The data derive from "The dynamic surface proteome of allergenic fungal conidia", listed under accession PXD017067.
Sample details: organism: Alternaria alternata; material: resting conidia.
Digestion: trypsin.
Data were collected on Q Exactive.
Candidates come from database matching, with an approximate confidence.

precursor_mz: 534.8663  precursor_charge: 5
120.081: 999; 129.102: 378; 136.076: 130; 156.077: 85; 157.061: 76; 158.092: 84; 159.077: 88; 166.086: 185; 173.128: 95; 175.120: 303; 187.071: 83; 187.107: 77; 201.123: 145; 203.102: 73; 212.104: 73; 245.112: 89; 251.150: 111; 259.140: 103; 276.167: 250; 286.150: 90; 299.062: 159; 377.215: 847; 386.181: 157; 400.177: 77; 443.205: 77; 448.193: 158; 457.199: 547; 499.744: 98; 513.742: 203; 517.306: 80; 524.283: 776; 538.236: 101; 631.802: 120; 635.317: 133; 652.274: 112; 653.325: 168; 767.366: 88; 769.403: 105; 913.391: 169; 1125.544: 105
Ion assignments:
ion	m/z
y1	175.120
y2	276.167
y3	377.215
y4	524.283
y5	653.325
y6	767.366
b2	286.150
b4	538.236
b6	652.274
b7 2+	400.177
b8	913.391
b8 2+	457.199
b9 2+	513.742
b10	1125.544
b11 2+	631.802
b17 3+	635.317
y1-NH3	158.092
y2-NH3	259.140
b3-H2O 2+	203.102
b8-H2O 2+	448.193
internal DA-CO	159.077
internal DA	187.071
internal HL	251.150
F immonium	120.081
Peptide call: ERHDGGFNIVHLKDAVDNEFTTR
P(correct): 99%
Competing matches: -
Modifications: none
Molecular formula: C115H176N36O38
Calculated monoisotopic mass: 2669.2946 Da
Mass error: +0.2 ppm
Explained intensity: 74%
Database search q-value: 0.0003
From protein: 40S ribosomal protein S4 (AA0117_g1946, A0A177E256)
Protein positions: 199-221
Observed mass: 2669.295 Da